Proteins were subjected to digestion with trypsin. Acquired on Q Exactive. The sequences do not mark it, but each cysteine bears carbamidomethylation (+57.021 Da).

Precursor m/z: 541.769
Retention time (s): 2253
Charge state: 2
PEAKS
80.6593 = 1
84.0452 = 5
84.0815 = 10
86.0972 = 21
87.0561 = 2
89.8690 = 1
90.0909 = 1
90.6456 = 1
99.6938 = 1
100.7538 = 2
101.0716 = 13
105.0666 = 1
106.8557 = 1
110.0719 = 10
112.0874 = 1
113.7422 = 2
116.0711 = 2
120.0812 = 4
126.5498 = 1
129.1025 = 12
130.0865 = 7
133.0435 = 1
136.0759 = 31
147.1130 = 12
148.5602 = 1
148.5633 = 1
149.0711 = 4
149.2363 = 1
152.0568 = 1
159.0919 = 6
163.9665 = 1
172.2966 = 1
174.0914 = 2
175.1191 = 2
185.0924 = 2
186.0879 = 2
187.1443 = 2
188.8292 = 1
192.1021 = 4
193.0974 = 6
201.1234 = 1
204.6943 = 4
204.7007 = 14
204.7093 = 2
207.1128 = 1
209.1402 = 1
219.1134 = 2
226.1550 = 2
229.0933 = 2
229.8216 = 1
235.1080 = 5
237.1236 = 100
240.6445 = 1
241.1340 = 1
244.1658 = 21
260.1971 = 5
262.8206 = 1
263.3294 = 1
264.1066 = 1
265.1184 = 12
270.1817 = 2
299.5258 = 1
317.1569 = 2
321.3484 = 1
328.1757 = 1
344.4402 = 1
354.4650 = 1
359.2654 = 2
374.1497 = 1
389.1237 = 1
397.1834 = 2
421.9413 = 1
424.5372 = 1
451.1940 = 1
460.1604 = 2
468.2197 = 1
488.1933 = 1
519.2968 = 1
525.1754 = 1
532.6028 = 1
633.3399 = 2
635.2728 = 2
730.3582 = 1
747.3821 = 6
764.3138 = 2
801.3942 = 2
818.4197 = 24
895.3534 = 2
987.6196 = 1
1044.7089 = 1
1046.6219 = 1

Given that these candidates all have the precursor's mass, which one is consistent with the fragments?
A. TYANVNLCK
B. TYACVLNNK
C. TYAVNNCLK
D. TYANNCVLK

TYANNCVLK, candidate D. Ion matches (b and y): 5 for A, 4 for B, 5 for C and 8 for D.

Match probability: 99%
Matched peaks:
84.0815	imm(K-NH3)
86.0972	imm(L/I)
87.0561	imm(N)
129.1025	y1-H2O
130.0865	y1-NH3
133.0435	imm(C(cam))
136.0759	imm(Y)
147.1130	y1
186.0879	int(AN)
207.1128	int(YA-CO)
229.0933	int(NN)
235.1080	int(YA)
237.1236	a2
260.1971	y2
265.1184	b2
359.2654	y3
374.1497	int(NCV)
389.1237	int(NNC)
460.1604	int(ANNC)
488.1933	int(NNCV)
519.2968	y4
633.3399	y5
730.3582	y6-NH3
747.3821	y6
801.3942	y7-NH3
818.4197	y7